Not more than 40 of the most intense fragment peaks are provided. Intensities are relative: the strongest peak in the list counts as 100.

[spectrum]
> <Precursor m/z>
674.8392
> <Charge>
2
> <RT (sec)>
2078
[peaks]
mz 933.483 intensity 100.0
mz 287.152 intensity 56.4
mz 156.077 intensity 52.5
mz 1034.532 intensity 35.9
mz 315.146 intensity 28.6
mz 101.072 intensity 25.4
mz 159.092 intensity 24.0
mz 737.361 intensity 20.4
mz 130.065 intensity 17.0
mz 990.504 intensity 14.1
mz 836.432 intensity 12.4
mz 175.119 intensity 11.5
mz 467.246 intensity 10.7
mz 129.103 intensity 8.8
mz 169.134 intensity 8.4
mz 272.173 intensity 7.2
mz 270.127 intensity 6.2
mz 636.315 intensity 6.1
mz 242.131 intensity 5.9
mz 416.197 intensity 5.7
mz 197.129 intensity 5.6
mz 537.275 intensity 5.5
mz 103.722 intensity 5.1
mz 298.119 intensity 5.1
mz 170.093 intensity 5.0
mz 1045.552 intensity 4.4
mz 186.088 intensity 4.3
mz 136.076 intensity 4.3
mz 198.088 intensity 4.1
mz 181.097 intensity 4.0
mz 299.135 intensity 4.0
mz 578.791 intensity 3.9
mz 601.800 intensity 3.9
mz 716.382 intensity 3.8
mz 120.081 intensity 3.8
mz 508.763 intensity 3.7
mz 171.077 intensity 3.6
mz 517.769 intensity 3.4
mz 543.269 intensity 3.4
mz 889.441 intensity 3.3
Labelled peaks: 101.07: a1; 159.09: imm W; 169.13: PV-CO internal; 175.12: y1; 197.13: PV internal; 287.15: a2; 315.15: b2; 416.20: b3; 467.25: y8^2; 508.76: y9-H2O^2; 517.77: y9^2; 601.80: y10-H2O^2; 636.32: y5; 737.36: y6; 836.43: y7; 933.48: y8; 1034.53: y9
Top hit: (+57.02)-AWTPVTC(+57.02)TVTR
P(correct): 0.60
Next best: something unlisted, 0.40

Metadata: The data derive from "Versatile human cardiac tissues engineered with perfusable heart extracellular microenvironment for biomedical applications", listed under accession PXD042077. Sample: Sus scrofa domesticus. Recorded for this sample: material: decellularized heart extracellular matrix hydrogel. Digested with trypsin. The fragmentation method was HCD, and the measurements were made on Q Exactive HF.